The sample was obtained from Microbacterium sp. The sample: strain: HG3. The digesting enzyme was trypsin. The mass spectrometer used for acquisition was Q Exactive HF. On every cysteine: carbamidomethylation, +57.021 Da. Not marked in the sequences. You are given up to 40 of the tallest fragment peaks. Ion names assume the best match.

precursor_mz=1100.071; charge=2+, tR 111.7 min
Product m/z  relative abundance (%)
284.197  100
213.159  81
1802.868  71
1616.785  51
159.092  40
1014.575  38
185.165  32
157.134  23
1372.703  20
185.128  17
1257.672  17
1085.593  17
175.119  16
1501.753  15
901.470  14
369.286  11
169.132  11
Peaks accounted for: {"901.470": "y_8", "1014.575": "y_9 +L", "1085.593": "y_10 +A", "1257.672": "y_12 +AT", "1372.703": "y_13 +D", "1501.753": "y_14 +E", "1616.785": "y_15 +D", "1802.868": "y_16 +W", "213.159": "b_2 +IV", "284.197": "b_3 +A", "185.165": "a_2", "157.134": "internal AL-CO", "185.128": "internal AL", "159.092": "imm. W"}
Assignment: IVALWDEDATALNDRVLDLG
Certainty: 99%
Modifications: none
Chemical formula: C97H155N25O33
Monoisotopic mass: 2198.1219 Da
Share of listed intensity explained: 93%
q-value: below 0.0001
Order taken from the database: I1-V2, A9-T10, N13-G20